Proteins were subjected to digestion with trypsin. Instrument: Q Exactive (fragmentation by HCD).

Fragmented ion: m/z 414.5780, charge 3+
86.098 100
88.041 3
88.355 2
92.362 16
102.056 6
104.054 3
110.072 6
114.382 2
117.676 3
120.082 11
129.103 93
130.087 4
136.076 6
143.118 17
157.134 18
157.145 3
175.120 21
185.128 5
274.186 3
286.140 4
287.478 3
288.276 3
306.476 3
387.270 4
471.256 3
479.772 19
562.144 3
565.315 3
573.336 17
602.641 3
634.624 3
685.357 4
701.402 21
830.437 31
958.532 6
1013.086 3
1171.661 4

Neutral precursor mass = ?
1240.712 Da, the result of (m/z minus 1.00728) times 3.

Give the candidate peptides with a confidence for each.
LAVKEQGELVR
Certainty: confident, 99%

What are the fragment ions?
175.120 -> y1, 274.186 -> y2, 387.270 -> y3, 573.336 -> y5, 701.402 -> y6, 830.437 -> y7, 958.532 -> y8, 479.772 -> y8++, 185.128 -> b2, 471.256 -> y8-NH3++, 157.134 -> a2, 86.098 -> immonium L/I, 102.056 -> immonium E

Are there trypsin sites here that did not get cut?
Missed cleavage count: 1; located after K4.

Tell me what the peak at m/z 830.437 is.
The peak at m/z 830.437 belongs to y7, i.e. the last 7 residues (EQGELVR), charge 1+.

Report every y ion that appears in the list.
y1, y2, y3, y5, y6, y7 and y8.

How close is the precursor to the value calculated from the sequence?
We calculate m/z 414.5786, so the error is -1.4 ppm.